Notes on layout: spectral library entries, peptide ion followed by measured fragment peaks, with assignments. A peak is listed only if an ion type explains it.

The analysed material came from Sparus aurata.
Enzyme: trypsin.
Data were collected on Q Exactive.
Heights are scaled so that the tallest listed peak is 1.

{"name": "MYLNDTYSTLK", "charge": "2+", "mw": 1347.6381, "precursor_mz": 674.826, "peaks": [[104.053, 0.28, "imm M"], [129.102, 0.25, "y1-18"], [130.086, 0.09, "y1-17"], [136.075, 0.42, "imm Y"], [147.112, 0.16, "y1"], [200.138, 0.23, "int LN-28"], [228.133, 0.09, "int LN"], [267.115, 1.00, "a2"], [295.110, 0.31, "b2"], [361.242, 0.06, "y3"], [448.274, 0.11, "y4"], [611.336, 0.07, "y5"], [712.384, 0.10, "y6"], [827.408, 0.09, "y7"], [924.424, 0.06, "y8-17"], [941.453, 0.28, "y8"], [1054.536, 0.29, "y9"], [1217.601, 0.05, "y10"]]}
Conf.: confident, 99%

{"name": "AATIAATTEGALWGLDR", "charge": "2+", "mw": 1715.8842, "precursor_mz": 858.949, "peaks": [[226.118, 0.77, "b3-18"], [244.128, 0.68, "b3"], [386.203, 0.34, "y3-17"], [460.249, 0.48, "y4"], [646.326, 0.42, "y5"], [759.419, 0.40, "y6"], [887.471, 1.00, "y8"], [1016.518, 0.48, "y9"], [1117.559, 0.60, "y10"], [1218.611, 0.96, "y11"], [1289.640, 0.85, "y12"], [1290.646, 0.90, "y12 isotope"], [1360.677, 0.70, "y13"]]}
Conf.: confident, 99%

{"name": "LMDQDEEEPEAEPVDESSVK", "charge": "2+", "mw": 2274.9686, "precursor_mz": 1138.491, "peaks": [[217.136, 0.08, "a2"], [244.092, 0.12, "int DQ"], [245.075, 0.06, "int DE"], [245.130, 0.07, "b2"], [259.091, 0.05, "int EE"], [359.118, 0.09, "int DQD"], [360.157, 0.08, "b3"], [427.181, 0.06, "int EPEA"], [488.215, 0.05, "b4"], [490.158, 0.08, "int MDQD"], [503.159, 0.05, "int DEEE"], [549.285, 0.11, "y5"], [603.243, 0.10, "b5"], [664.312, 0.13, "y6"], [732.288, 0.05, "b6"], [860.430, 0.64, "y8"], [861.326, 0.05, "b7"], [989.472, 0.11, "y9"], [990.371, 0.08, "b8"], [1060.510, 0.16, "y10"], [1268.600, 0.07, "y12-18"], [1286.604, 1.00, "y12"], [1397.640, 0.07, "y13-18"], [1415.642, 0.18, "y13"], [1544.689, 0.10, "y14"], [1673.734, 0.05, "y15"], [1788.769, 0.05, "y16"]]}
Conf.: confident, 99%